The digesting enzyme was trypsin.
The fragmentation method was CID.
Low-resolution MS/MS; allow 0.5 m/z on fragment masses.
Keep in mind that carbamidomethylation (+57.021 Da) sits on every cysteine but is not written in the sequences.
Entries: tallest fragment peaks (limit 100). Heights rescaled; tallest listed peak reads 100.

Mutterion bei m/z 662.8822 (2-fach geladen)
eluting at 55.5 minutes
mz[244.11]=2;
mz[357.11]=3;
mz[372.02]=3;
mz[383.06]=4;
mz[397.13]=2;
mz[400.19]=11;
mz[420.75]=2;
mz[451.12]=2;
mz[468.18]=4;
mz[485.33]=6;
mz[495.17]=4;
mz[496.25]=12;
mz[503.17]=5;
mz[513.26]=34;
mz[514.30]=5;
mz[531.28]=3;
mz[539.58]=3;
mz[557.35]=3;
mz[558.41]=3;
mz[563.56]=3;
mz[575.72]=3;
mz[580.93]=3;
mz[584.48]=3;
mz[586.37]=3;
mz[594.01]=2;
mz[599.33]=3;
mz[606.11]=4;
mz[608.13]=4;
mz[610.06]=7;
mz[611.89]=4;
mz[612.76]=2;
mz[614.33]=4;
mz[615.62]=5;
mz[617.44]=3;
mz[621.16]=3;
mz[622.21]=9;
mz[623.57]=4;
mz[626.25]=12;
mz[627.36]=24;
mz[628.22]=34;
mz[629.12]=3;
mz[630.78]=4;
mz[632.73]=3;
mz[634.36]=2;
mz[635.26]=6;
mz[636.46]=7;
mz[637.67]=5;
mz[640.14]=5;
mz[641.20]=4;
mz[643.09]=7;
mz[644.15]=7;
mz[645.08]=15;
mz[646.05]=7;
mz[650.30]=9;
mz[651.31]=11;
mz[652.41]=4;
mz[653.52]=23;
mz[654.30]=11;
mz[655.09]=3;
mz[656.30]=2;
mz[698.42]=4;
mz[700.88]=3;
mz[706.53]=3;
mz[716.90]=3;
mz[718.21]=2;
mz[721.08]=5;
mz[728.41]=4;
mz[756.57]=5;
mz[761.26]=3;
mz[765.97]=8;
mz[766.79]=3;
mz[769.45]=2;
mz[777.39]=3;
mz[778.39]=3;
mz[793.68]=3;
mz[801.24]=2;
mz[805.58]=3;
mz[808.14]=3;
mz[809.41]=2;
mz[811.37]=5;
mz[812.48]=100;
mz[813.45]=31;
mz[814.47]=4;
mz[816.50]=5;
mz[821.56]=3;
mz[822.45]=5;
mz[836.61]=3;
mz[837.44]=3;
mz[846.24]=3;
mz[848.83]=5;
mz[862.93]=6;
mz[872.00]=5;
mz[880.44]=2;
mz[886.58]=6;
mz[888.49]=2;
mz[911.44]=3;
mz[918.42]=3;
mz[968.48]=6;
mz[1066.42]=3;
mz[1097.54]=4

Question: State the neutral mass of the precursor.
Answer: Using (m/z − 1.00728) × 2, the mass is 1323.750 Da.

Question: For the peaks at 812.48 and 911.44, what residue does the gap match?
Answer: The two peaks differ by 98.96; this matches valine (V), residue mass 99.07.

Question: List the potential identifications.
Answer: INEGVPLVNLTR (0.99)

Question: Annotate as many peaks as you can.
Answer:
357.11 → b3+
397.13 → b4-NH3+
495.17 → b5-H2O+
496.25 → b5-NH3+
503.17 → y4+
513.26 → b5+
514.30 → b5+ M+1
653.52 → p-H2O++
812.48 → y7+
813.45 → y7+ M+1
822.45 → b8+
911.44 → y8+
918.42 → b9-H2O+
968.48 → y9+
1097.54 → y10+

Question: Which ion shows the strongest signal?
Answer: For m/z 812.48, the assignment is y7+: the last 7 residues (PLVNLTR), charge 1+.

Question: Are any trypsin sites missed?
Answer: It has none.